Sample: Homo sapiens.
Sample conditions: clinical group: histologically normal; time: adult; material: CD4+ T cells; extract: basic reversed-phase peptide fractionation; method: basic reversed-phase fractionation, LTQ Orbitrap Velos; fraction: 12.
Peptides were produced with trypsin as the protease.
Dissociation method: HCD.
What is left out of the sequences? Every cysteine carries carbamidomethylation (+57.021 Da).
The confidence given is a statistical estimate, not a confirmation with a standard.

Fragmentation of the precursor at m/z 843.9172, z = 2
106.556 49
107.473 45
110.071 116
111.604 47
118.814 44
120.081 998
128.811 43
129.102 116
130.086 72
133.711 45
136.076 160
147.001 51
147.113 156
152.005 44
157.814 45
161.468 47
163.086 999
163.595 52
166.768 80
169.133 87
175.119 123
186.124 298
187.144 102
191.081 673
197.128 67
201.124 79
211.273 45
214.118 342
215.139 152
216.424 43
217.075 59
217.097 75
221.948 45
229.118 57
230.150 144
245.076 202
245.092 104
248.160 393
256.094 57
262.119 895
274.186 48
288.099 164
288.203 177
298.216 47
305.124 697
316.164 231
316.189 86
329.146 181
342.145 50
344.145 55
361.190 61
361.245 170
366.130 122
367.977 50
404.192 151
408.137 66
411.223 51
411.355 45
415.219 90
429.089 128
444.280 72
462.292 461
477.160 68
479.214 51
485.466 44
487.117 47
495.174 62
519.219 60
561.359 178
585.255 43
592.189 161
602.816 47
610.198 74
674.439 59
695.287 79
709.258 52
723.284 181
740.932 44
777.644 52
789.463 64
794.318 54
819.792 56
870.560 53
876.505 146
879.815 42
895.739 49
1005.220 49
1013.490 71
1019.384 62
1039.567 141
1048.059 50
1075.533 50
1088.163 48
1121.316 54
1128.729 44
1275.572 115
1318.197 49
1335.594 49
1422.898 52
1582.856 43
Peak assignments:
- y1, 147.113
- y2, 248.160
- y3, 361.245
- y4, 462.292
- y5, 561.359
- y6, 674.439
- y8, 876.505
- y9, 1039.567
- b1, 191.081
- b2, 305.124
- b3, 404.192
- b4, 519.219
- y1-H2O, 129.102
- y1-NH3, 130.086
- y2-H2O, 230.150
- y4-H2O, 444.280
- b2-NH3, 288.099
- a1, 163.086
- int(NV-CO), 186.124
- int(TL-CO), 187.144
- int(TL-H2O), 197.128
- int(VT), 201.124
- int(NV), 214.118
- int(TL), 215.139
- int(DL), 229.118
- int(DE), 245.076
- int(TLT), 316.189
- int(NVD), 329.146
- int(VDE), 344.145
- int(YSD), 366.130
- int(DEY), 408.137
- int(SDLV), 415.219
- int(YSDL), 479.214
- int(DEYS), 495.174
- immonium F, 120.081
- immonium Y, 136.076
Putative peptide: (carb)-FNVDEYSDLVTLTK (confidence 99%)
Modifications: carbamylation on the N-terminus | Elemental formula: C75H115N17O27 | Error: +3.0 ppm | Explained intensity: 61% | Species: Homo sapiens | Order not shown by the fragments: S7-D8